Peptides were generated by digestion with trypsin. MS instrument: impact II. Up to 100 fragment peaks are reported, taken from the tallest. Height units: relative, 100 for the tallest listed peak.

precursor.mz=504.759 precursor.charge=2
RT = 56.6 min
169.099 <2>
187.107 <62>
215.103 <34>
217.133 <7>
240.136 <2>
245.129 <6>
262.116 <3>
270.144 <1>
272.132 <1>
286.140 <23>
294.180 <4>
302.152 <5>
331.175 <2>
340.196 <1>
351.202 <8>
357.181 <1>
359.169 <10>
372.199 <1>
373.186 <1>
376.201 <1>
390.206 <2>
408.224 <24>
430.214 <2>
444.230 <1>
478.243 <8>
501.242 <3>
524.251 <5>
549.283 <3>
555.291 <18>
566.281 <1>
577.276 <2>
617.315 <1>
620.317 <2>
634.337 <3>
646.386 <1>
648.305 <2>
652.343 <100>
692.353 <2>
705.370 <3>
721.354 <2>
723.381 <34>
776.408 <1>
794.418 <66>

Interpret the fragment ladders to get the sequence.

Precursor: m/z 504.759; charge: 2+; neutral mass: 1007.503 Da.

From the C-terminus, the y series, with water plus one proton (19.018) as its origin:
y2 294.180: +275.162 = maybe F + K; order not shown
y3 351.202: +57.022 = G
y4 408.224: +57.022 = G
y5 555.291: +147.067 = F
y6 652.343: +97.052 = P
y7 723.381: +71.038 = A
y8 794.418: +71.037 = A
From the final y ion to the full peptide (MH+): 214.09 = maybe D + V; order not shown

With a proton (1.007) as the starting point, the b ladder from the N-terminus reads:
b2 215.103: +214.096 = maybe D + V; order not shown
b3 286.140: +71.037 = A
b4 357.181: +71.041 = A

What the steps support is [214.096 Da]AAPFGG[275.162 Da]; they leave the rest open.

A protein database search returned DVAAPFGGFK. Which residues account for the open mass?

The gap of 214.096 is DV, calculated 214.095.
The gap of 275.162 is FK, calculated 275.163.
The whole peptide comes to 1007.508 Da, against 1007.503 measured.

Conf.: 99%
Fragment matches:
187.11	a2
215.10	b2
217.13	PF-CO internal
240.14	AAP internal
245.13	PF internal
262.12	FGG internal
286.14	b3
294.18	y2
351.20	y3
357.18	b4
359.17	PFGG internal
373.19	APFG internal
408.22	y4
555.29	y5
652.34	y6
723.38	y7
794.42	y8